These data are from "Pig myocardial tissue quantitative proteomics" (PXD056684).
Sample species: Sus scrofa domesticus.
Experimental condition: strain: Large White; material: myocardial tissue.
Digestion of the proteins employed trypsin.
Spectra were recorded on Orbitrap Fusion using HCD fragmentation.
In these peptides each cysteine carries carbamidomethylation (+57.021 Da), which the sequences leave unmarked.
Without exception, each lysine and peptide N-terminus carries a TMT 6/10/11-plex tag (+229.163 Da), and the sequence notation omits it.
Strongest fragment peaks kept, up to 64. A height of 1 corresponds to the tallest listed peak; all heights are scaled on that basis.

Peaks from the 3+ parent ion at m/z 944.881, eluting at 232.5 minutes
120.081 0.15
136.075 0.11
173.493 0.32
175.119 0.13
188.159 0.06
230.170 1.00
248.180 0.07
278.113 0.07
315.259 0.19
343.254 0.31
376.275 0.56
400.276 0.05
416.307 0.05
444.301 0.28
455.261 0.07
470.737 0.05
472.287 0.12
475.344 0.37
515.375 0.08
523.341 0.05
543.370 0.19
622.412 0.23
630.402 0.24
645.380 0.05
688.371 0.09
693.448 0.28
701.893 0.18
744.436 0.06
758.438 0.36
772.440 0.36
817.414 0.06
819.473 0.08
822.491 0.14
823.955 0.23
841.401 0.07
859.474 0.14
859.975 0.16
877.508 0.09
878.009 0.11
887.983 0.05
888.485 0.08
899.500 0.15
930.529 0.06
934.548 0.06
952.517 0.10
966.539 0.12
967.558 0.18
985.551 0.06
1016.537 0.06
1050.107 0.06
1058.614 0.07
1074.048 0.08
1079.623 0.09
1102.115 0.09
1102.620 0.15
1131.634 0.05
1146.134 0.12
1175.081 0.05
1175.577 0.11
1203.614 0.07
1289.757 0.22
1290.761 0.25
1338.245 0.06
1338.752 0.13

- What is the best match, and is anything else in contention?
  LTVSPGDSEAKPLIFTFVPTVR
Confidence: very high

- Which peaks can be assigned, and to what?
  y1	175.119
y4	472.287
y7	819.473
y8	966.539
y9	1079.623
y11	1289.757
y11^2+	645.380
y18^2+	1102.115
b1	343.254
b2	444.301
b3	543.370
b4	630.402
b7	899.500
b11^2+	772.440
b13^2+	877.508
b17^2+	1131.634
y4-17	455.261
a1	315.259
a2	416.307
a3	515.375
immonium F	120.081
cleaved tag	230.170
b13^2+ isotope	878.009
y18^2+ isotope	1102.620
y11 isotope	1290.761

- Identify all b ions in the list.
  b1, b2, b3, b4, b7, b11, b13 and b17.